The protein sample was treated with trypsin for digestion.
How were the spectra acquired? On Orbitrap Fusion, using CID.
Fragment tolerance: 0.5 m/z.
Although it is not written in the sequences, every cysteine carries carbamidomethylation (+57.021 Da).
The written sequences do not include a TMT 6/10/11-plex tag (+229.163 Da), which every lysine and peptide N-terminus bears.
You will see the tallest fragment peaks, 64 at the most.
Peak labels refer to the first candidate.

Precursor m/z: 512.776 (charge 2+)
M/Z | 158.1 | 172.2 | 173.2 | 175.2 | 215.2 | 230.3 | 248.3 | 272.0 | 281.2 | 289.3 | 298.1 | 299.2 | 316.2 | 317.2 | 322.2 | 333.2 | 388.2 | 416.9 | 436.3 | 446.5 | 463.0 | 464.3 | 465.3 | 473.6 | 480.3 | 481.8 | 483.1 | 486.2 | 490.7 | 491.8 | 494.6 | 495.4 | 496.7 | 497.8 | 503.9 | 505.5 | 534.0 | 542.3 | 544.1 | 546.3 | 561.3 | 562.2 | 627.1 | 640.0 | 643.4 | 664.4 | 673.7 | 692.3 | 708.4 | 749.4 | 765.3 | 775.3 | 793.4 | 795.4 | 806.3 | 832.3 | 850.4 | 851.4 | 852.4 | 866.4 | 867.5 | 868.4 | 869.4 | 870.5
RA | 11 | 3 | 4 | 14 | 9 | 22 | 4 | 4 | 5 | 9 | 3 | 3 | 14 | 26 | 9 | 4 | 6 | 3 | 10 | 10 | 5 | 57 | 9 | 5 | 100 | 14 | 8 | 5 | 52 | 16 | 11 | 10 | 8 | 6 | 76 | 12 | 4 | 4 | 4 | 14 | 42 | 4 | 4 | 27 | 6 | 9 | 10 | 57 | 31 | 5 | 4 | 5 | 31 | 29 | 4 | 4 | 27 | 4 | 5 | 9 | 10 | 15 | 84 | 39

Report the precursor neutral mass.
Mass (neutral) 1023.537 Da, computed as (m/z − 1.00728) × 2.

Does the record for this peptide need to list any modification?
None.

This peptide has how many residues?
7 residues long.

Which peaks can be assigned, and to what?
158.1 y1-NH3+ | 175.2 y1+ | 215.2 y2-NH3+ | 281.2 y5++ | 289.3 a1+ | 316.2 y3-NH3+ | 317.2 b1+ | 333.2 y3+ | 436.3 a2+ | 464.3 y4+ or b2+ | 503.9 parent-H2O++ | 561.3 y5+ or b3+ | 664.4 a4+ | 692.3 b4+ | 708.4 y6+ | 775.3 b5-H2O+ | 793.4 b5+ | 850.4 b6+ | 851.4 b6+ isotope

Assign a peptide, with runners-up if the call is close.
SFPMTGR
Match confidence: almost certain

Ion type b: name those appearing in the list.
b1, b4, b5 and b6.

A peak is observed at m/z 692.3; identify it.
m/z 692.3 = b4+; the first 4 residues (SFPM), charge 1+.

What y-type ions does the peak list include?
y1, y3, y5 and y6.

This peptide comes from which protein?
Beta-alanine synthase (PAPYR_7641, A0ABQ8UCJ0), residues 358 to 364.